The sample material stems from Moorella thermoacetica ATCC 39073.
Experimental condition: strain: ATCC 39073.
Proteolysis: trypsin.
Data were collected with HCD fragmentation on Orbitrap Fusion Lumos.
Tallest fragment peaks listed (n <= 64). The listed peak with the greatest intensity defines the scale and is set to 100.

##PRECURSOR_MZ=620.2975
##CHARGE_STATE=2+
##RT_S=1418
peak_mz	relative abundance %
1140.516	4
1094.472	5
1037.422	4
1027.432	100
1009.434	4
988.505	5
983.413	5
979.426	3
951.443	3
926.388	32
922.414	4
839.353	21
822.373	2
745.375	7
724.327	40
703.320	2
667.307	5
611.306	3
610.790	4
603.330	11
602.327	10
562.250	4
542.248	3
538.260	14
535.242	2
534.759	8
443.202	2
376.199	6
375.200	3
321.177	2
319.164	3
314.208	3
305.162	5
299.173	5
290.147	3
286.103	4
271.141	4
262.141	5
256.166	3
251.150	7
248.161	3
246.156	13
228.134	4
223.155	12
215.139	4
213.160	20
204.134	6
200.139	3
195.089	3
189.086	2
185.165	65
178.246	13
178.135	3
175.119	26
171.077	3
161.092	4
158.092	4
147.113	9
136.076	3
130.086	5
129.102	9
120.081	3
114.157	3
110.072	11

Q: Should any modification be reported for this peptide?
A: Yes, the peptide is modified: deamidation on N5.

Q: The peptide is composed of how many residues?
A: A total of 11 residues.

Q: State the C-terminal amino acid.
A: R, arginine.

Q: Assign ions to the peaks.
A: 175.119 [y1 +R]; 246.156 [y2 +A]; 375.200 [y3 +E]; 538.260 [y4 +Y]; 667.307 [y5 +E]; 724.327 [y6 +G]; 839.353 [y7 +N(deam)]; 926.388 [y8 +S]; 1027.432 [y9 +T]; 1140.516 [y10 +I]; 213.160 [b2 +VI]; 314.208 [b3 +T]; 158.092 [y1-NH3]; 1009.434 [y9-H2O]; 562.250 [y10-NH3²⁺]; 185.165 [a2]; 161.092 [int(TS-CO)]; 171.077 [int(TS-H2O)]; 189.086 [int(TS)]; 215.139 [int(IT)]; 136.076 [imm(Y)]

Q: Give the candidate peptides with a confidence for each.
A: {"VITSN(deam)GEYEAR": "high, 99%"}

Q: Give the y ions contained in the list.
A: y1, y2, y3, y4, y5, y6, y7, y8, y9 and y10.

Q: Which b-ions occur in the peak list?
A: b2 and b3.

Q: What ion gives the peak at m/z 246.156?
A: For m/z 246.156, the assignment is y2: the last 2 residues (AR), charge 1+.